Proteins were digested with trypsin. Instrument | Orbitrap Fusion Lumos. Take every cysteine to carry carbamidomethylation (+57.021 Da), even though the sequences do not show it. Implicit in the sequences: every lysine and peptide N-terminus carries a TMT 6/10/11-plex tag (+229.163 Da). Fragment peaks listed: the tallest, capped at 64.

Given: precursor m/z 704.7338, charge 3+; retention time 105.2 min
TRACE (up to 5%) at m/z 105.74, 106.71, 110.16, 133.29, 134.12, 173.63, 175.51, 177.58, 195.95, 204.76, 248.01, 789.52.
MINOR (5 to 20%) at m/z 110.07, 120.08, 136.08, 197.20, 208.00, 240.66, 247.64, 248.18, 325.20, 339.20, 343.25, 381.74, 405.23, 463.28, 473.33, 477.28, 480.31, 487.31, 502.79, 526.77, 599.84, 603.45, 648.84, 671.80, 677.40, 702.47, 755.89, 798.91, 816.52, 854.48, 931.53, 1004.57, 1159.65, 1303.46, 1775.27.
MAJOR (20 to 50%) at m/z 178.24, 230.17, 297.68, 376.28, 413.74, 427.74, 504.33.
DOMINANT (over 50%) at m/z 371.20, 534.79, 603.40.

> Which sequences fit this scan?
LHNM[+15.9949]IVDLDNVVQK (99%)

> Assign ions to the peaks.
| m/z | ion |
|---|---|
| 110.07 | imm H |
| 230.17 | intact tag |
| 240.66 | b2²⁺ |
| 297.68 | b3²⁺ |
| 343.25 | b1 |
| 371.20 | b4²⁺ |
| 376.28 | y1 |
| 427.74 | b5²⁺ |
| 477.28 | b6²⁺ |
| 480.31 | b2 |
| 487.31 | y2-NH3 |
| 504.33 | y2 |
| 534.79 | b7²⁺ |
| 603.40 | y3 |
| 648.84 | b9²⁺ |
| 677.40 | y10-H2O²⁺ |
| 702.47 | y4 |
| 816.52 | y5 |
| 854.48 | b5 |
| 1004.57 | b7-CH4SO |
| 1159.65 | y8 |

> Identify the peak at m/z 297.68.
m/z 297.68 corresponds to b3²⁺, i.e. the first 3 residues (LHN), charge 2+.

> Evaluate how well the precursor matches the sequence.
The computed m/z is 704.7344; the error is therefore -0.9 ppm.